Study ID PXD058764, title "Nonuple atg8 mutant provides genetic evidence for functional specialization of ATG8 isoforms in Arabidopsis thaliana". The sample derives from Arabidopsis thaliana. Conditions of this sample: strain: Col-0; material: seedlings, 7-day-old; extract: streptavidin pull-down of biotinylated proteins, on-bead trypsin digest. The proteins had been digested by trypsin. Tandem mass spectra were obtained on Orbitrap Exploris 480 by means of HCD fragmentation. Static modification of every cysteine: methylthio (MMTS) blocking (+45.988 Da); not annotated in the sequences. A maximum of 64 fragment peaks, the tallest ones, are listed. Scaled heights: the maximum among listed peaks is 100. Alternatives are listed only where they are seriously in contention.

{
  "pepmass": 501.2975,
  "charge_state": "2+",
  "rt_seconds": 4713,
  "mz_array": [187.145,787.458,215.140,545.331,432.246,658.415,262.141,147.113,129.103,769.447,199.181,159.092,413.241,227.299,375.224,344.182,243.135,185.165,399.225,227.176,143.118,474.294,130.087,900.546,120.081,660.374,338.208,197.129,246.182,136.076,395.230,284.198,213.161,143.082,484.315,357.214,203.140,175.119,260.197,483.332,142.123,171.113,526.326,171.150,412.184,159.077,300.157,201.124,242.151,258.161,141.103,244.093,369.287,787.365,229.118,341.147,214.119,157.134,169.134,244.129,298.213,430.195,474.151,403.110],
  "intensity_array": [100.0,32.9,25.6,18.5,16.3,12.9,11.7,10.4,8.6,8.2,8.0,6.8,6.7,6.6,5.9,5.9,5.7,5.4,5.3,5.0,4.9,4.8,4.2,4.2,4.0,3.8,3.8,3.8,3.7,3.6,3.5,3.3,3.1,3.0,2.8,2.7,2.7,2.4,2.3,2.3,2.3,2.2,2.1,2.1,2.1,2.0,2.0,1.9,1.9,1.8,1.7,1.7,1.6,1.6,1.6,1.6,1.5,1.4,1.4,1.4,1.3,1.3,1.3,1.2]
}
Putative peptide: TLEILGIDK - secure
Molecular formula: C45H80N10O15
Theoretical neutral mass: 1000.5805 Da
Error: -0.0 ppm
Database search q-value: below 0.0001
Measured neutral mass: 1000.580 Da
Stretches of unproven order: none
Fragment ions:
147.113,y1 +K
262.141,y2 +D
375.224,y3 +I
432.246,y4 +G
545.331,y5 +L
658.415,y6 +I
787.458,y7 +E
900.546,y8 +L
215.140,b2 +TL
344.182,b3 +E
129.103,y1-H2O
130.087,y1-NH3
244.129,y2-H2O
357.214,y3-H2O
769.447,y7-H2O
197.129,b2-H2O
187.145,a2
143.118,internal LG-CO
171.113,internal LG
199.181,internal IL-CO
201.124,internal ID-CO
227.176,internal IL
229.118,internal ID
243.135,internal LE
284.198,internal ILG
399.225,internal LGID
413.241,internal EILG